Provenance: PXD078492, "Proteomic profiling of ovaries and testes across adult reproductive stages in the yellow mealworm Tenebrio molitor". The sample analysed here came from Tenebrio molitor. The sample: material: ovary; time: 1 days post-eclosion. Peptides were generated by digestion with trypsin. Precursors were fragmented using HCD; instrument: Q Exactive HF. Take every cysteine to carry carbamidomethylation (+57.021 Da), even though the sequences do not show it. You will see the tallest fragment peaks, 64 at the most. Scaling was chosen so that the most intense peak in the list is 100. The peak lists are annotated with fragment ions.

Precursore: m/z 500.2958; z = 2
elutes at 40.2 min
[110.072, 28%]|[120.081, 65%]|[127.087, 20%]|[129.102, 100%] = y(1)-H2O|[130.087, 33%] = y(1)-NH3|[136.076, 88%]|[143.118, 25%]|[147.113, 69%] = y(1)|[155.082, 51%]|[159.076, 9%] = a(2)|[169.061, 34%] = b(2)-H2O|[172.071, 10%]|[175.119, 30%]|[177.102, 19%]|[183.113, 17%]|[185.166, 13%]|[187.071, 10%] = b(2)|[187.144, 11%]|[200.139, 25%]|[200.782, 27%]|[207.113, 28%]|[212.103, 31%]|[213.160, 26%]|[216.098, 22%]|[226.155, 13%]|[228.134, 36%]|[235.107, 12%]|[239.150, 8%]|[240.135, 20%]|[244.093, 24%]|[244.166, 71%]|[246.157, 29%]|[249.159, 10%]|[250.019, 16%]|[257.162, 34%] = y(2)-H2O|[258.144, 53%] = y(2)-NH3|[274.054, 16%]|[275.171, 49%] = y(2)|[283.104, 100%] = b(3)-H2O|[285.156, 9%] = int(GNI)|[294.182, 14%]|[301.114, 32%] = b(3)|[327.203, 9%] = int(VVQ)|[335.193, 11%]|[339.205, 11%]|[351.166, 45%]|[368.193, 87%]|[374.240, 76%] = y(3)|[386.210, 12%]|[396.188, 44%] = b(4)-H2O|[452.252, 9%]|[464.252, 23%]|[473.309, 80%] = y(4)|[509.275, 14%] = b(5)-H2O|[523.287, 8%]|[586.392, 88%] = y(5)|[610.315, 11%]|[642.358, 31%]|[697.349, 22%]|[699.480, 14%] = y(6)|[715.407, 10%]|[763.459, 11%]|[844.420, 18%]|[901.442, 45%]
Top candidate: EGNILVVQK
Est. probability: 99%
PTMs: none
Molecular formula: C44H78N12O14
Precursor error: +1.0 ppm
Matched intensity: 43%
Bond coverage: 7 of 8
Source protein: Apolipophorin (GEV33_014302, A0A8J6LD42)
Position in protein: 171-179
Organism: Tenebrio molitor